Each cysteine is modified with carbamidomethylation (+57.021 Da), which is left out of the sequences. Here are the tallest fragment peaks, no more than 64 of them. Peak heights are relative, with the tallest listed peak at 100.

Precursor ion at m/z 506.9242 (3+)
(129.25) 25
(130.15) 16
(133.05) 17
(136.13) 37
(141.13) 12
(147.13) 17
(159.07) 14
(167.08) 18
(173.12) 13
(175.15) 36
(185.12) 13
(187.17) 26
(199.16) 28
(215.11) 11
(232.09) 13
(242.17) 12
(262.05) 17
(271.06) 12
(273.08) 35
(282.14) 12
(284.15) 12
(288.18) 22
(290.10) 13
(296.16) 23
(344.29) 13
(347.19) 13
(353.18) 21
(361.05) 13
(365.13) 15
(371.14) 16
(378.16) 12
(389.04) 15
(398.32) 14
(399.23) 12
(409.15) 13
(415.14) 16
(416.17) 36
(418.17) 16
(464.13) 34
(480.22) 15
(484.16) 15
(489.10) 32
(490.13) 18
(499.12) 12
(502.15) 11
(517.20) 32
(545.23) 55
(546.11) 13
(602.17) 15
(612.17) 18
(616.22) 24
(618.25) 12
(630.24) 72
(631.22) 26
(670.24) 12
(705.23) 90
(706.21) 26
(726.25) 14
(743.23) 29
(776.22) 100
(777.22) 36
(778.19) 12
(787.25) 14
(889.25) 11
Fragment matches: 175.15 y1; 271.06 y2-NH3; 273.08 y4++; 288.18 y2; 416.17 y3; 499.12 b5-H2O; 517.20 b5; 545.23 y4; 546.11 y4 isotope; 616.22 b11++; 630.24 b6; 631.22 b6 isotope; 705.23 y5; 706.21 y5 isotope; 743.23 b7; 776.22 y6; 777.22 y6 isotope
Sequence: KSN[Deamidated]GELLACEQIR
Estimated probability: 99%
PTMs: deamidation on N3 | Formula: C62H107N19O23S | Matched intensity: 46% | Observed mass: 1517.751 Da | Stretches of unproven order: K1-E5

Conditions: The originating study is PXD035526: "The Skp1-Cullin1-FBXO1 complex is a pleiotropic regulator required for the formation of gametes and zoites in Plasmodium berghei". The sample analysed here came from Plasmodium berghei anka. Sample conditions: strain: ANKA; extract: anti-HA co-immunoprecipitation. Expect fragment mass errors of up to 0.5 m/z.